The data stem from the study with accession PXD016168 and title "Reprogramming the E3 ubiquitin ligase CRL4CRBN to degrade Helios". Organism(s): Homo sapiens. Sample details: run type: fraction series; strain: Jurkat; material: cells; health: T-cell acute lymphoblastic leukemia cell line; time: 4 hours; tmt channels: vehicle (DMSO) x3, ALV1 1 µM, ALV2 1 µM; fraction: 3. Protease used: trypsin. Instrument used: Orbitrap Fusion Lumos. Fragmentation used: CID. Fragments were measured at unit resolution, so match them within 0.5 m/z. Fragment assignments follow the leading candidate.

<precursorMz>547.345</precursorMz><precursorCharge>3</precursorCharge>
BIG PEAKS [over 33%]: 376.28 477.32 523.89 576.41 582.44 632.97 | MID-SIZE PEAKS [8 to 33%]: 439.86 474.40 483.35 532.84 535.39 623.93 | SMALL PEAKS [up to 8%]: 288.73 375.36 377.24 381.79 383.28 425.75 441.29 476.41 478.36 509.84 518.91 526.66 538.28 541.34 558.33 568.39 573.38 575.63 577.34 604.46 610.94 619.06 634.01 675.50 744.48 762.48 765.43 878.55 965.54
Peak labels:
y1	376.28
y2	477.32
y3	576.41
y4	675.50
y5	762.48
b5	765.43
b5^2+	383.28
b6	878.55
b6^2+	439.86
b7	965.54
b7^2+	483.35
b8^2+	532.84
b9^2+	582.44
b10^2+	632.97
y3-18	558.33
b7-18^2+	474.40
b8-18^2+	523.89
b10-18^2+	623.93
precursor-18^3+	541.34
y1 13C	377.24
y2 13C	478.36
y3 13C	577.34
Leading candidate: [+229.1629]-HALDVLSVVTK[+229.1629]
Confidence: 0.99
Modified residues: a TMT 6/10/11-plex tag on the N-terminus and a TMT 6/10/11-plex tag on K11; Share of listed intensity explained: 92%; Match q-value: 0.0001; Protein match: Inhibitor of Bruton tyrosine kinase (IBTK, Q9P2D0); Protein positions: 17-27; Organism: Homo sapiens